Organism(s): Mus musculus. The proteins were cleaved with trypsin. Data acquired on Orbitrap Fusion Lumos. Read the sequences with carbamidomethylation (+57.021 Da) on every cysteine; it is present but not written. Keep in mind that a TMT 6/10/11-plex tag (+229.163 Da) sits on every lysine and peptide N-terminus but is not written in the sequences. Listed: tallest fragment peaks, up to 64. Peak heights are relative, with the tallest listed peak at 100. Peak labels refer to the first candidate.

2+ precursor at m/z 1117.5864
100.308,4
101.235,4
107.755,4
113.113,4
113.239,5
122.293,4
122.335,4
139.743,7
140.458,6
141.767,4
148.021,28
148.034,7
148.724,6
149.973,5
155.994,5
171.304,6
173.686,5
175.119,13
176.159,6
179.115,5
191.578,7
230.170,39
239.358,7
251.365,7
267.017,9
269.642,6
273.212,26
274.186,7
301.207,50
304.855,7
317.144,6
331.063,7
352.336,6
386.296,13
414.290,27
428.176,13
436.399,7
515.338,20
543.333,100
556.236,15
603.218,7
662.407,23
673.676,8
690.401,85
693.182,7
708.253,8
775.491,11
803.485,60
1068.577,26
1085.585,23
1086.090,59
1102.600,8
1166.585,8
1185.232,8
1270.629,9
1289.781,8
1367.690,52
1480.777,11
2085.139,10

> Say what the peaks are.
y1 +R 175.119
y2 +V 274.186
b1 +A 301.207
b2 +L 414.290
b3 +E 543.333
b4 +F 690.401
b5 +I 803.485
b8 +PSD 1102.600
y9-CH4SO 1068.577
y11-CH4SO 1270.629
y12-CH4SO 1367.690
y13-CH4SO 1480.777
a1 273.212
a2 386.296
a3 515.338
a4 662.407
a5 775.491
p-CH4SO++ 1085.585
int(PSDQ) 428.176
int(PSDQQ) 556.236
intact tag 230.170

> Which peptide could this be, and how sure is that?
ALEFIPSDQQVINEM[Oxidation]VR (confidence 0.99)

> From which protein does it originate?
Pumilio homolog 1 (Pum1, Q80U78), residues 942 to 958.

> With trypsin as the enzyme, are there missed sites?
No.